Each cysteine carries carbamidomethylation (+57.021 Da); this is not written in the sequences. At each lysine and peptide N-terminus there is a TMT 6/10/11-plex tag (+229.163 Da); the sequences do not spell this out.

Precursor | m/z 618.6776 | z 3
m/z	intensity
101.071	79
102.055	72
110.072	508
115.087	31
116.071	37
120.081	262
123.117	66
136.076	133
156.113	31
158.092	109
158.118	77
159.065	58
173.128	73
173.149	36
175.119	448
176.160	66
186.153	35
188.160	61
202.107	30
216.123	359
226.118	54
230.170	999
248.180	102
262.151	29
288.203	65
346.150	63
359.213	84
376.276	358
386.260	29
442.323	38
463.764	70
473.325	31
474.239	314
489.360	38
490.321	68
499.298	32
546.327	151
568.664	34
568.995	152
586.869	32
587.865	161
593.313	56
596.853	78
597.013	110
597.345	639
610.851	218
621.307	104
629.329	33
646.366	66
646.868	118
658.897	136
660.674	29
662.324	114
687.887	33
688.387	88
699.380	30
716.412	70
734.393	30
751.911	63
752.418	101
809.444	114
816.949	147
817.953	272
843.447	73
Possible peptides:
  EDFIKEAM[Oxidation]QIR (99%)
Modified residues: oxidation on M8
Theoretical neutral mass: 1853.0123 Da
Precursor mass error: -0.7 ppm
Intensity explained: 46%
Measured neutral mass: 1853.011 Da
Stretches of unproven order: M8-Q9
Ions assigned:
Imm-Q	101.071
Imm-E	102.055
Imm-F	120.081
y1-NH3	158.092
y1	175.119
tag ion	230.170
y2	288.203
b1	359.213
b2	474.239
y4-CH4SO	499.298
b5++	546.327
a3	593.313
precursor-CH4SO+++	597.345
b6++	610.851
b3	621.307
b7++	646.366
y6-CH4SO	699.380
b4	734.393

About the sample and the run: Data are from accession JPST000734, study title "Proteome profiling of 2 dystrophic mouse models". The sample was prepared from Mus musculus. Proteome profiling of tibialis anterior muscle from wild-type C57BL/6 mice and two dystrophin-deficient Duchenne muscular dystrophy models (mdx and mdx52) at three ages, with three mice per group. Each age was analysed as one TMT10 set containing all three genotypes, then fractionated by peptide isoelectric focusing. Experimental condition: strain: C57BL/6 background; material: tibialis anterior muscle; health: mixed: healthy and Duchenne muscular dystrophy models; multiplexed genotypes: wild type, mdx, mdx52 (3 mice each); fraction: IEF fraction 57. Enzyme: trypsin. Spectra from Q Exactive, fragmentation method HCD.